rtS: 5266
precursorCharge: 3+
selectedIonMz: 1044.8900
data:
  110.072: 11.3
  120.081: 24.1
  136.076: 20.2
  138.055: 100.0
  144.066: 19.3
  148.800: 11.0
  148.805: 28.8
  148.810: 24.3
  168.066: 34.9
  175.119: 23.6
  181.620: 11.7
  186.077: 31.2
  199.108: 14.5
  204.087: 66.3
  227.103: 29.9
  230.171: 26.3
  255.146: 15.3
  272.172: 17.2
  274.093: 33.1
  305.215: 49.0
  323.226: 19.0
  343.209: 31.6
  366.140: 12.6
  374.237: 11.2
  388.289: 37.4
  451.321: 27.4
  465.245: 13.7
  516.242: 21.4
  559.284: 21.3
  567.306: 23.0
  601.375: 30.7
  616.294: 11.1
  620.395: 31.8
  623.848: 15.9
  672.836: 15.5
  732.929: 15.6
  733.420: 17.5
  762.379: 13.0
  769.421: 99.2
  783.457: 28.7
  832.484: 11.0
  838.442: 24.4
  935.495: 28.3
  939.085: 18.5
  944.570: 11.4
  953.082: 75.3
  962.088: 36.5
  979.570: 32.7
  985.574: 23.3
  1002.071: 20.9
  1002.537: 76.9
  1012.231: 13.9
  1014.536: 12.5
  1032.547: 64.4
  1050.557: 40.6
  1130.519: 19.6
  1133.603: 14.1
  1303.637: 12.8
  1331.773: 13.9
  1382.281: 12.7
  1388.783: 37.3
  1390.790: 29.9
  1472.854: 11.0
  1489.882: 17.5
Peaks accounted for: y1 175.119; y2 272.172; y3 343.209; y5 559.284; y7 769.421; y10 1130.519; b8(2+) 616.294; b9(2+) 672.836; b12(2+) 1002.071; y2-NH3 255.146; y9-H3PO4 935.495; y10-H3PO4 1032.547; y11-H3PO4(2+) 732.929; b3-H3PO4 601.375; b8-H3PO4 1133.603; b8-H3PO4(2+) 567.306; b9-H3PO4(2+) 623.848; b11-H3PO4 1472.854; b12-H3PO4(2+) 953.082; prec-H3PO4(3+) 1012.231; imm. F 120.081; tag ion 305.215
ID: (tmtpro)-RAS(ph)GQAFELILK(tmtpro)PPS(ph)PISEAPR
Estimated confidence: confident
PTMs: a TMTpro tag on the N-terminus, phosphorylation on S3, a TMTpro tag on K12 and phosphorylation on S15
Share of listed intensity explained: 37%
Backbone bonds with an ion: 8 of 21
Taxon: Mus musculus
Measured neutral mass: 3131.648 Da

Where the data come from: Source organism: Mus musculus. The study tests whether chronic continuous hypoxia (11% oxygen) prevents neurodegeneration in a mouse Parkinson's disease model made by intrastriatal injection of alpha-synuclein preformed fibrils, with alpha-synuclein monomer as the control. Substantia nigra proteomes and phosphoproteomes from four groups (monomer or fibril injection, each under normoxia or hypoxia) were quantified by TMTpro multiplexing. Substantia nigra lysed in urea/SDS EPPS buffer, reduced, alkylated, SP3 cleanup, Lys-C/trypsin digestion, TMTpro labelling and pooling; Fe-NTA phosphopeptide enrichment, flow-through for total proteome with basic reversed-phase fractionation; Orbitrap Fusion Lumos/Eclipse LC-MS/MS. Recorded for this sample: strain: C57BL/6J; material: substantia nigra; extract: phosphopeptide enrichment (Fe-NTA); method: TMTpro multiplex, Orbitrap LC-MS/MS; mixed conditions: alpha-synuclein monomer or preformed fibril injection, normoxia (21% oxygen) or hypoxia (11% oxygen). The peptides result from digestion with trypsin. Peptide fragmentation: HCD.